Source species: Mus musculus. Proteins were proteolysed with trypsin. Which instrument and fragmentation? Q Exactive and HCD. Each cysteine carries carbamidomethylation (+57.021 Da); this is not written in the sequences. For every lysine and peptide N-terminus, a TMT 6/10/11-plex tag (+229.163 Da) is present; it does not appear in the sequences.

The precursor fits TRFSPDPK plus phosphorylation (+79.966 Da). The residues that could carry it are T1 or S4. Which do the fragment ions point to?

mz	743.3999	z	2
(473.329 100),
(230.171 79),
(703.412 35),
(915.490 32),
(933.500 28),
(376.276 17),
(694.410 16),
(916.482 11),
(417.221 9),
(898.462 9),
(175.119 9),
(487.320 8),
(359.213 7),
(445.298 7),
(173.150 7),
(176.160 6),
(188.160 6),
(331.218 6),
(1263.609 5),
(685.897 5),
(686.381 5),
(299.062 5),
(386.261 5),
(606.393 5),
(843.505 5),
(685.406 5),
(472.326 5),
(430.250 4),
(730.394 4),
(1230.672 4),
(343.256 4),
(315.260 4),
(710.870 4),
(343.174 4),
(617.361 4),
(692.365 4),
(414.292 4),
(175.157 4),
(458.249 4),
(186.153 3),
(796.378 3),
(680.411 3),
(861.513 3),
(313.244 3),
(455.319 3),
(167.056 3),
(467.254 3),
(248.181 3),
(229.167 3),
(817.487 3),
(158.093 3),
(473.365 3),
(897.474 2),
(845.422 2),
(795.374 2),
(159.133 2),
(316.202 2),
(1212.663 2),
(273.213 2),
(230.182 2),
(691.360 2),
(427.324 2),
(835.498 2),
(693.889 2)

Putting the modification on S4 matches b1 at 331.218 and b2 at 487.320; putting it on T1 does not. The modification is on S4: TRFS[Phospho]PDPK.

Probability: 99%
Interpreted peaks: 473.329: y2; 230.171: cleaved tag; 703.412: b4-98; 915.490: b6-98; 376.276: y1; 694.410: prec-98^2; 487.320: b2; 331.218: b1; 606.393: a3; 685.406: y4; 617.361: b3-17; 458.249: b6-98^2; 455.319: y2-18